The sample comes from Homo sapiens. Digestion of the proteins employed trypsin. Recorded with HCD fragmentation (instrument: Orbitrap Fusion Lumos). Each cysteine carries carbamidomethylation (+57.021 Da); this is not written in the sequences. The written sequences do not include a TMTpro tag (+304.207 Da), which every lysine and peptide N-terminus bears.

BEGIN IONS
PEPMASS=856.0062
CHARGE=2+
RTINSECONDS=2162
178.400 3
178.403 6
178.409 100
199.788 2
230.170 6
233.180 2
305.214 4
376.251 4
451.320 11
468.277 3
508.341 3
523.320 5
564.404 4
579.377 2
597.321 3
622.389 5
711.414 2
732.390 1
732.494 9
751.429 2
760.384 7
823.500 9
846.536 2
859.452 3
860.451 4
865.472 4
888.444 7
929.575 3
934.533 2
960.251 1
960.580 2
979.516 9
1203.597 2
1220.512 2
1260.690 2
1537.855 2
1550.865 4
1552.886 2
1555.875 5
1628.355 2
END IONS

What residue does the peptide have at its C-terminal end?
Lysine, K.

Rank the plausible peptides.
AFVENNPAIK
How sure: firm, 99%

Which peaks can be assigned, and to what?
cleaved tag: 305.214
b1: 376.251
y1: 451.320
b2: 523.320
y2: 564.404
b3: 622.389
y4: 732.494
b4: 751.429
y5: 846.536
b5: 865.472
y6: 960.580
b6: 979.516
b9: 1260.690

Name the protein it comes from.
Ankyrin repeat and IBR domain-containing protein 1 (ANKIB1, Q9P2G1), residues 411 to 420.

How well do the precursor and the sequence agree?
The computed m/z is 856.0054; the error is therefore +1.0 ppm.

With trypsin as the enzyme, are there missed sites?
No, none.

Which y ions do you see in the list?
y1, y2, y4, y5 and y6.